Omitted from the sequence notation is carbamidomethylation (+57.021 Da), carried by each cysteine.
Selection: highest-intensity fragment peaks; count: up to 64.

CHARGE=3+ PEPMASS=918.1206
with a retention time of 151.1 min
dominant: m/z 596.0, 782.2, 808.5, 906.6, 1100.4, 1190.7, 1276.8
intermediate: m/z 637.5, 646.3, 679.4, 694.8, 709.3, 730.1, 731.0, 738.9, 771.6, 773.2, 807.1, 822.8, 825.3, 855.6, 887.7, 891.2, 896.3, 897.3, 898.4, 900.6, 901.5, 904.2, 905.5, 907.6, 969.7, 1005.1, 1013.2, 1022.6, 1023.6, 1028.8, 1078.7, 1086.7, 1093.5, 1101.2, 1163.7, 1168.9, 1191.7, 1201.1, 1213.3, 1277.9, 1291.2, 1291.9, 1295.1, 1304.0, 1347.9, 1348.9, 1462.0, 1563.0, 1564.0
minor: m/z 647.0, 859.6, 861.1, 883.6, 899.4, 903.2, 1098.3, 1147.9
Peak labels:
| m/z | ion |
|---|---|
| 596.0 | y11++ |
| 646.3 | y12++ |
| 679.4 | y6+ |
| 738.9 | y14++ |
| 773.2 | b14-H2O++ |
| 782.2 | b14++ |
| 808.5 | y7+ |
| 861.1 | y24+++ |
| 1022.6 | y9+ |
| 1023.6 | y9+ iso1 |
| 1028.8 | b19-H2O++ |
| 1093.5 | y10+ |
| 1163.7 | b10+ |
| 1190.7 | y11+ |
| 1191.7 | y11+ iso1 |
| 1276.8 | b11+ |
| 1277.9 | b11+ iso1 |
| 1291.9 | y12+ |
| 1304.0 | b24++ |
| 1347.9 | b12+ |
| 1348.9 | b12+ iso1 |
| 1462.0 | b13+ |
| 1563.0 | b14+ |
| 1564.0 | b14+ iso1 |
Assignment: (+43.01)-ELLNTLADHLLANTPADVEEAM(+15.99)GQK
Confidence: 55%

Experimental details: Taxon: Bacillus subtilis subsp. subtilis str. 168. Proteolysis: trypsin. Method used for fragmentation: CID. Fragment masses are of low resolution, good to about 0.5 m/z.